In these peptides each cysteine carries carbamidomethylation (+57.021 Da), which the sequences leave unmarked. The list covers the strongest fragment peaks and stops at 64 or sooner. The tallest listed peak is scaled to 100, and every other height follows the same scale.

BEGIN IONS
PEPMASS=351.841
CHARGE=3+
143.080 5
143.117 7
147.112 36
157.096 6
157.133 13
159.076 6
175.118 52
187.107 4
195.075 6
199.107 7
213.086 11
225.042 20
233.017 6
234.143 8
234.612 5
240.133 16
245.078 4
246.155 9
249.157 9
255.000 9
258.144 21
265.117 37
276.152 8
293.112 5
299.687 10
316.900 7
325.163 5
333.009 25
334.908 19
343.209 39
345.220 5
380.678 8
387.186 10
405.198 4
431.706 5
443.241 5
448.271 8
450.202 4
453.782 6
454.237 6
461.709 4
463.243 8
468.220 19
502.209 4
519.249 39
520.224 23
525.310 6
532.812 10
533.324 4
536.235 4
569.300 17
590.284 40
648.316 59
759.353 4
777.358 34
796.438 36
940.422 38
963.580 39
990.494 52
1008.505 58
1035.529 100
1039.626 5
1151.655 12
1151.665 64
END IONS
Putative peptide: IYEKDEEK, probability 0.99
Chemical formula: C46H72N10O18 | Calculated monoisotopic mass: 1052.5026 Da | Explained intensity: 24% | Protein's organism: Homo sapiens | Observed mass: 1052.501 Da
Peaks accounted for: y5 at 648.316 | y7 at 940.422 | y1 at 147.112 | y6 at 777.358 | y4 at 520.224 | y2-H2O at 258.144 | y3-H2O at 387.186 | a2 at 249.157 | b6-H2O++ at 380.678 | y2 at 276.152 | b5++ at 325.163 | y4-H2O at 502.209 | y7-H2O++ at 461.709 | y3 at 405.198 | internal-YEKD at 536.235 | y6-H2O at 759.353

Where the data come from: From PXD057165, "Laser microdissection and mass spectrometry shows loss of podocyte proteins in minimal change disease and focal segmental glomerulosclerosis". The sample analysed here came from Homo sapiens. Observational proteomic study comparing podocyte proteins in laser-microdissected glomeruli from kidney biopsies of adults with minimal change disease and primary focal segmental glomerulosclerosis against membranous nephropathy (proteinuric control) and time-zero kidney transplant biopsies (nonproteinuric control). Each case was processed and analysed separately by label-free LC-MS/MS. Recorded for this sample: material: kidney glomeruli (laser-microdissected, FFPE biopsy); clinical group: control (time zero kidney transplant). The protein sample was treated with trypsin for digestion. Acquired on Q Exactive.